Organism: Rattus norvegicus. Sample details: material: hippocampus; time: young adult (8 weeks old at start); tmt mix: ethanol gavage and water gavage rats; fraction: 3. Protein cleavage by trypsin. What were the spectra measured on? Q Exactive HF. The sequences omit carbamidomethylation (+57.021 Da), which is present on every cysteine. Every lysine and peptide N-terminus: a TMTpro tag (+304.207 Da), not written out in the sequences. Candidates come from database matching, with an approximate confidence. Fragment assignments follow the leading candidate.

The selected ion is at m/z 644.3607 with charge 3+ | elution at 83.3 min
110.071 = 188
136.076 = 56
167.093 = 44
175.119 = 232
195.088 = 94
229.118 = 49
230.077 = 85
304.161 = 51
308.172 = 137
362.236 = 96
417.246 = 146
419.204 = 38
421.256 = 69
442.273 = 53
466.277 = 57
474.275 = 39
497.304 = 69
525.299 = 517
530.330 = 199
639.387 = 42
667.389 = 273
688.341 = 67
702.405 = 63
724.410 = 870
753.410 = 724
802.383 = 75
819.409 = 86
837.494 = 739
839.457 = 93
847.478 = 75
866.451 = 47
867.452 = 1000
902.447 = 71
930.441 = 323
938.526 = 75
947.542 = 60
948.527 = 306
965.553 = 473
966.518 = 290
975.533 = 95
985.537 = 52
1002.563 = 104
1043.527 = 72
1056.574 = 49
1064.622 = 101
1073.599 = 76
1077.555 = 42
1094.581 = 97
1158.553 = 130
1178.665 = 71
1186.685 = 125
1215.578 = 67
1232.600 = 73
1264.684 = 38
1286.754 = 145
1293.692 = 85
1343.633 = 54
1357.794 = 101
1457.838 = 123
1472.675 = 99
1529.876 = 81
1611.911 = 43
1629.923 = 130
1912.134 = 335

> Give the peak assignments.
H immonium 110.07, Y immonium 136.08, int GH-CO 167.09, y_1+ 175.12, int GH 195.09, int LD 229.12, int DN 230.08, y_2+ 304.16, int LGH 308.17, b_1+ 362.24, y_3+ 417.25, int LGHI 421.26, y_8-H2O++ 474.28, a_2+ 497.30, b_2+ 525.30, y_4+ 530.33, y_5+ 667.39, y_6+ 724.41, b_4+ 753.41, y_7+ 837.49, a_5+ 839.46, b_5+ 867.45, a_6+ 938.53, y_8-H2O+ 947.54, y_8+ 965.55, b_6+ 966.52, y_9+ 1064.62, b_7-NH3+ 1077.56, b_7+ 1094.58, y_10+ 1178.67, b_9+ 1264.68, y_11+ 1293.69

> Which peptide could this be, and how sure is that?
{"GYLDNVQLGHILER": 0.99}

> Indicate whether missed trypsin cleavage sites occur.
It has none.

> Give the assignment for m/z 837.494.
The signal at m/z 837.494 is annotated y_7+: the last 7 residues (LGHILER), charge 1+.

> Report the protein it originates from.
ATP-binding cassette sub-family D member 3 (Abcd3, P16970), residues 544 to 557.